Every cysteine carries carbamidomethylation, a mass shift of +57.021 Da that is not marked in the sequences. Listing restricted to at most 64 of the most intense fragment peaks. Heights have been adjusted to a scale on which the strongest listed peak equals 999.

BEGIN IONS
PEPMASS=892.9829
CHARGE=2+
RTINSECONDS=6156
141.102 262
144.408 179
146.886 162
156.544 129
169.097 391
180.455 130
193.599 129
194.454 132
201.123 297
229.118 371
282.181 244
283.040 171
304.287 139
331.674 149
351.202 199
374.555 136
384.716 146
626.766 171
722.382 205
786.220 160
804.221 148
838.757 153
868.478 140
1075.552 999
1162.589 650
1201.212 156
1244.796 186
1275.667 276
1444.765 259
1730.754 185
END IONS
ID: VELPALSPTMQTGTIAR - 90%
Mods: none
Elemental formula: C77H133N21O25S
Precursor mass error: +0.6 ppm
Cleavages seen: 5 of 16
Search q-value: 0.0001
Species: Sparus aurata
Neutral mass: 1783.951 Da
Order not shown by the fragments: V1-E2, P4-A5, P8-R17
Ions assigned: 201.123: a(2), 229.118: b(2), 282.181: int. LPA, 722.382: y(14)++, 1075.552: y(10), 1162.589: y(11), 1275.667: y(12)

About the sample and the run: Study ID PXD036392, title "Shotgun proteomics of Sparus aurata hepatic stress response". The sample material stems from Sparus aurata. The sample: material: liver; trial: overcrowding; time: 54 days. Digestion of the proteins employed trypsin. Instrument: Q Exactive.